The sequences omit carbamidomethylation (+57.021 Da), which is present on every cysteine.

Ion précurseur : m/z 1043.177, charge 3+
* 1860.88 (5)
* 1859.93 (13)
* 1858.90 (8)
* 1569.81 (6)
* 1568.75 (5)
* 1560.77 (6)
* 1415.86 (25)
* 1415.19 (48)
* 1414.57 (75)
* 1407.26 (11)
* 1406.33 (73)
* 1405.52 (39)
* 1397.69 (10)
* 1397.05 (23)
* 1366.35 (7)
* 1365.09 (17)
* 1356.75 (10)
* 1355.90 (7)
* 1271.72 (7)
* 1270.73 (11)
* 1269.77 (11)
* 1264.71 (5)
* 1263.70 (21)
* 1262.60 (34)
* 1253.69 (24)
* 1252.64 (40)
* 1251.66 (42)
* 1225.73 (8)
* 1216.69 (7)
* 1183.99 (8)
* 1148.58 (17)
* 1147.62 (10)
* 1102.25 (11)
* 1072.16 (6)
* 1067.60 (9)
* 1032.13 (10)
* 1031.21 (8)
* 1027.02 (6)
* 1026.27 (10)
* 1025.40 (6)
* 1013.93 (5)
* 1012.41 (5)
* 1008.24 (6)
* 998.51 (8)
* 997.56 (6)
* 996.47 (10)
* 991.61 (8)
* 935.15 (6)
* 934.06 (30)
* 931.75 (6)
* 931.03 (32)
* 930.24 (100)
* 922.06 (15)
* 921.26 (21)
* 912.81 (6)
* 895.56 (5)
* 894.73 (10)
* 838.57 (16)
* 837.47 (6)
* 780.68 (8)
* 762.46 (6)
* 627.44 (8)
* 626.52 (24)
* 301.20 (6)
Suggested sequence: GPIENLSDHLADPTVNNAWAYATQFTPGK (probable, 90%)
Modified residues: none; Molecular formula: C140H207N37O45; Monoisotopic mass: 3126.5047 Da; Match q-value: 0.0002
What each peak is: 301.20: y3 | 780.68: b15++ | 837.47: b16++ | 894.73: b17++ | 930.24: b18++ | 1012.41: y9 | 1013.93: b19-H2O++ | 1026.27: y19++ | 1147.62: b11 | 1251.66: y11-H2O | 1262.60: b12 | 1263.70: b12 13C | 1269.77: y11 | 1270.73: y11 13C | 1366.35: y25++ | 1405.52: b26-H2O++ or b26-NH3++ | 1414.57: b26++ | 1568.75: y14 | 1858.90: b18

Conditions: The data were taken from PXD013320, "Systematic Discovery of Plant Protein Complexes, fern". Origin (species): Ceratopteris richardii. The sample: run type: fraction series; material: frond extract; extract: native extract, size exclusion chromatography. The sample was digested using trypsin. The data come from Orbitrap Fusion. Fragment m/z values are accurate only to about 0.5.